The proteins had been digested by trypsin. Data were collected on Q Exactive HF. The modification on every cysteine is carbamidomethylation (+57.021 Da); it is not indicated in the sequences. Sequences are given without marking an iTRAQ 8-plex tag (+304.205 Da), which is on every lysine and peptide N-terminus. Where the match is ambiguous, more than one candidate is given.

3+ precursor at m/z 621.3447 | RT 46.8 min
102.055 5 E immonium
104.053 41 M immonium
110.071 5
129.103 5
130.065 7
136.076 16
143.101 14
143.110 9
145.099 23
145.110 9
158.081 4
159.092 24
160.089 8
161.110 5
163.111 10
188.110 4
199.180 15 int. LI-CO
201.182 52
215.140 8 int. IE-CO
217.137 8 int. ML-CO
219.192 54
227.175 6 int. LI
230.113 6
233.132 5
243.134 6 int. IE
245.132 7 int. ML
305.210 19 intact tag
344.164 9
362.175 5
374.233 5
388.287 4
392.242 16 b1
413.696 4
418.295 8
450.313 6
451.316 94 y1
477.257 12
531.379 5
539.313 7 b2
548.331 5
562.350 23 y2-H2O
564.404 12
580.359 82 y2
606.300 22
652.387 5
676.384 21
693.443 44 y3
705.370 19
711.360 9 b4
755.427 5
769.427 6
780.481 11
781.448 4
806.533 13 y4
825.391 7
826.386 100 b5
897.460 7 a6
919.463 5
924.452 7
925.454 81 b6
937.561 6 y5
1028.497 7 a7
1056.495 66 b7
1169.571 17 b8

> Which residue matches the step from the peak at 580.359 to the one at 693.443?
Spacing 113.084 -> leucine or isoleucine (L/I), residue mass 113.084.

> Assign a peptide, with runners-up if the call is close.
SFGDDVMLIEK
Certainty: 99%

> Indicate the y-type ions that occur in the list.
y1, y2, y3, y4 and y5.

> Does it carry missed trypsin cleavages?
None.

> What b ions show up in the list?
b1, b2, b4, b5, b6, b7 and b8.